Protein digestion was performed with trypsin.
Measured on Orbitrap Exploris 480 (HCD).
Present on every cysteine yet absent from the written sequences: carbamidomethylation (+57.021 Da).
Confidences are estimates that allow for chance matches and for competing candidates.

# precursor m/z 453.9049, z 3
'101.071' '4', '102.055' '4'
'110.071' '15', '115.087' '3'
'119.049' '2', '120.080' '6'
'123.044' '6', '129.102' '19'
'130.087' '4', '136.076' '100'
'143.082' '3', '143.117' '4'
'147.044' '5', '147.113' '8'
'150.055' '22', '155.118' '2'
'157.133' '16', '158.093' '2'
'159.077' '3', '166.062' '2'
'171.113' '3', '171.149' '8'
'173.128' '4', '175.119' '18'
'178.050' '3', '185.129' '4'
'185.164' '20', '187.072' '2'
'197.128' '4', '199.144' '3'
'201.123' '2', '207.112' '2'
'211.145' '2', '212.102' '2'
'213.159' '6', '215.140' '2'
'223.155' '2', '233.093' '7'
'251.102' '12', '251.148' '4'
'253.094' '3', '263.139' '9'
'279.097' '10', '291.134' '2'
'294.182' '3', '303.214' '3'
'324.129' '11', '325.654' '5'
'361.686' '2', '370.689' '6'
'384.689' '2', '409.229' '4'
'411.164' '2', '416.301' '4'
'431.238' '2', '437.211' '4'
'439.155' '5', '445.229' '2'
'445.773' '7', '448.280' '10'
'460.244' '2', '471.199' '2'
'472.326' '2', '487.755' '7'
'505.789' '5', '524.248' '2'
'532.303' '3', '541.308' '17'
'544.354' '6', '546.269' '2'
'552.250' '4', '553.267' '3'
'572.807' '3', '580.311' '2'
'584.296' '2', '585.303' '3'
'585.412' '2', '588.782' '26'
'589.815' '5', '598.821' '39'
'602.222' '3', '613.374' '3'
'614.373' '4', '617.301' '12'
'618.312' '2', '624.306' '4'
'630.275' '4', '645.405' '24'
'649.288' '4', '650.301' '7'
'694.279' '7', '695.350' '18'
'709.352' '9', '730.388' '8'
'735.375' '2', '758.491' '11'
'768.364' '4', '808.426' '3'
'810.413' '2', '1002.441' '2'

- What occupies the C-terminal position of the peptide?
  Arginine, R.

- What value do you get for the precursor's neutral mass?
  1358.693 Da, where the mass equals 3 times (m/z − 1.00728).

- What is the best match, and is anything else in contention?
  YDADHITQLKR
Reliability: secure

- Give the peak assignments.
  136.076 [imm(Y)], 598.821 [y10^2], 645.405 [y5], 175.119 [y1], 541.308 [y9^2], 110.071 [imm(H)], 251.102 [a2], 758.491 [y6], 279.097 [b2], 448.280 [y7^2], 544.354 [y4], 439.155 [int. DADH], 505.789 [y8^2], 589.815 [y10-H2O^2], 251.148 [int. HI], 416.301 [y3], 197.128 [int. IT-H2O], 101.071 [imm(Q)], 532.303 [y9-H2O^2], 303.214 [y2], 602.222 [b5], 159.077 [int. DA-CO], 187.072 [int. DA], 223.155 [int. HI-CO], 158.093 [y1-NH3], 584.296 [b10-H2O^2], 215.140 [int. IT]
Further peaks fit a co-eluting peptide: HDALLLAR (2+, m/z 454.77): 253.094 [b2], 324.129 [b3], 437.211 [b4], 472.326 [y4], 585.412 [y5]